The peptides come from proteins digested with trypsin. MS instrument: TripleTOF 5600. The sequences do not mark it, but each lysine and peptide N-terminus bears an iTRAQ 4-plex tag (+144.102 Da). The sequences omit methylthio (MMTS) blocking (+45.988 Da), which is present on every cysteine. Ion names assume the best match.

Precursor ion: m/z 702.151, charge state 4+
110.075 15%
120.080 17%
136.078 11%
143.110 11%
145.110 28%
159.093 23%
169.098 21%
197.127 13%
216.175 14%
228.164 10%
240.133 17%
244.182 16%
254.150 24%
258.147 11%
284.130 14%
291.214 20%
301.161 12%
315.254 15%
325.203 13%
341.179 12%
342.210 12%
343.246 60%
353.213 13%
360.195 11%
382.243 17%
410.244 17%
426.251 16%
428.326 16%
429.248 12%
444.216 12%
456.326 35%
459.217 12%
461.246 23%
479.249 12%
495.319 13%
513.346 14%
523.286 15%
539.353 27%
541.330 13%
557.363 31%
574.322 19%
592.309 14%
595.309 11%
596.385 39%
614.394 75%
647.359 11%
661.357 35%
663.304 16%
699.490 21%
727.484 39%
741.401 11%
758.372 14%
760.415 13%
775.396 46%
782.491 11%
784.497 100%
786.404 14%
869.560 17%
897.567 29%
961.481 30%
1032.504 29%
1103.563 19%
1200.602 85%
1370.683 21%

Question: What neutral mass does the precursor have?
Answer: Neutral mass = 4 × (m/z − 1.00728) = 2804.575 Da.

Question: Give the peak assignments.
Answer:
360.20 y3 +QGR
461.25 y4 +T
574.32 y5 +I
661.36 y6 +S
775.40 y7 +N
961.48 y8 +W
1032.50 y9 +A
1103.56 y10 +A
1200.60 y11 +P
1370.68 y13 +GI
244.18 b1 +V
343.25 b2 +V
456.33 b3 +I
557.36 b4 +T
614.39 b5 +G
727.48 b6 +L
784.50 b7 +G
897.57 b8 +I
444.22 y4-17
758.37 y7-17
539.35 b4-18
596.39 b5-18
315.25 a2
428.33 a3
197.13 PV internal
240.13 PAA internal
341.18 SPVG internal
353.21 PVGV internal
159.09 W immonium

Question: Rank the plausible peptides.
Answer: {"VVITGLGIVSPVGVGIPAAWNSITQGR": 0.99}

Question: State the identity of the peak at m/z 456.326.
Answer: m/z 456.326, ion b3, the first 3 residues (VVI), charge 1+.

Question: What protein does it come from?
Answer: 3-oxoacyl-[acyl-carrier-protein] synthase 2 (fabF, A0A2W1KK83), residues 5 to 31.

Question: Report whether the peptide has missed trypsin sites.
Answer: Count: 0.